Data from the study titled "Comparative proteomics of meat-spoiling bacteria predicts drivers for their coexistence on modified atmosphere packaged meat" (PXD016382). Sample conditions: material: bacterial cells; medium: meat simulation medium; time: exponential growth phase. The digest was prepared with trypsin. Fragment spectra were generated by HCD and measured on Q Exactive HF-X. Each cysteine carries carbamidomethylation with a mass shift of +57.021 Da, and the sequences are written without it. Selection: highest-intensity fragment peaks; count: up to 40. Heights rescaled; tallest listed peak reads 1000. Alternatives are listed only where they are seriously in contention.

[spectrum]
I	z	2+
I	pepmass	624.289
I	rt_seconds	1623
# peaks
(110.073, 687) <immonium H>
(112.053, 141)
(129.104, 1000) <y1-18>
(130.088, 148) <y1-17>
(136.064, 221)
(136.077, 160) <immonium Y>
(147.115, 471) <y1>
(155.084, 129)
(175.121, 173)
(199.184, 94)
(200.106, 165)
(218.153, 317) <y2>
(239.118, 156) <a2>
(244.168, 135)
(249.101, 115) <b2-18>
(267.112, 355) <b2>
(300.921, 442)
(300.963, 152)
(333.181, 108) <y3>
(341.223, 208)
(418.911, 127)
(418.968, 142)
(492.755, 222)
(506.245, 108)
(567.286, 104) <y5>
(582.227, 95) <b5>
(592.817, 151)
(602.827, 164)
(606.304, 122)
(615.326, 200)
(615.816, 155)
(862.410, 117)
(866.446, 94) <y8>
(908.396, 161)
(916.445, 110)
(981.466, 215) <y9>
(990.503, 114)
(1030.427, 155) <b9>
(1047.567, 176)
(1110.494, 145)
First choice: HEN(deam)AEVAYDAK (98%)
Monoisotopic mass: 1246.5466 Da
Matched intensity: 51%
Cleavages seen: 7 of 10
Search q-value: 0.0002
Measured neutral mass: 1246.563 Da